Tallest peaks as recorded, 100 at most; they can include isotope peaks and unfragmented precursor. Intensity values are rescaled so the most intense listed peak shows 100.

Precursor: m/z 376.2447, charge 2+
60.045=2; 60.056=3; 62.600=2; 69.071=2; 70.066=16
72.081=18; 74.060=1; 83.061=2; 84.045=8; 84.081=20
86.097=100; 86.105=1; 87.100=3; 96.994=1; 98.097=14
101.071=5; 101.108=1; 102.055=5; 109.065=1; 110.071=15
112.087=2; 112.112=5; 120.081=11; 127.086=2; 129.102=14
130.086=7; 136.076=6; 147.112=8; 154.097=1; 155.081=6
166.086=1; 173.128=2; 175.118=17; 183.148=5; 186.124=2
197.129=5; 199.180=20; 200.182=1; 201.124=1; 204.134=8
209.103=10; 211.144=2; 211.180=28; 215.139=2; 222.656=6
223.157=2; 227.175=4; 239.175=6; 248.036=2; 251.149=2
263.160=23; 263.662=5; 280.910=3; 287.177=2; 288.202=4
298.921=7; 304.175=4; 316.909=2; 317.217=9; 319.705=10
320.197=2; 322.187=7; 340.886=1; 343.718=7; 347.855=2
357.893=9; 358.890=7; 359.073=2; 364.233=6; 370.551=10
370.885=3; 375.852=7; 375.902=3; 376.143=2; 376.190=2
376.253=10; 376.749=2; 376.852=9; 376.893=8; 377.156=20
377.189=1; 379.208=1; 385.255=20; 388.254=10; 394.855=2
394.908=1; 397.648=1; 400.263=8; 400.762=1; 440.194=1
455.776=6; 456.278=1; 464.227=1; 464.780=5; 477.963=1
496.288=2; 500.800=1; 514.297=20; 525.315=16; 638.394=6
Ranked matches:
* ILHALGK, probability 98%
Modified residues: none
Matched intensity: 42%
Cleavages seen: 6 of 6
Assignments:
* 84.081 = Imm-K-NH3
* 86.097 = Imm-L/I
* 87.100 = Imm-L/I isotope
* 101.108 = Imm-K
* 110.071 = Imm-H
* 129.102 = y1-H2O
* 130.086 = y1-NH3
* 147.112 = y1
* 186.124 = y2-H2O
* 199.180 = a2
* 200.182 = a2 isotope
* 204.134 = y2
* 227.175 = b2
* 263.160 = y5 2+
* 263.662 = y5 2+ isotope
* 317.217 = y3
* 319.705 = y6 2+
* 322.187 = int. LHA
* 364.233 = b3
* 379.208 = int. HALG
* 388.254 = y4
* 525.315 = y5
* 638.394 = y6

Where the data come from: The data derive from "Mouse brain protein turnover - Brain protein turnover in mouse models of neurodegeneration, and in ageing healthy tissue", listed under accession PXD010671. organism=Mus musculus. Recorded for this sample: medium: heavy lysine (13C6-lysine) diet. The enzyme used for digestion was trypsin. Measured on Q Exactive (HCD).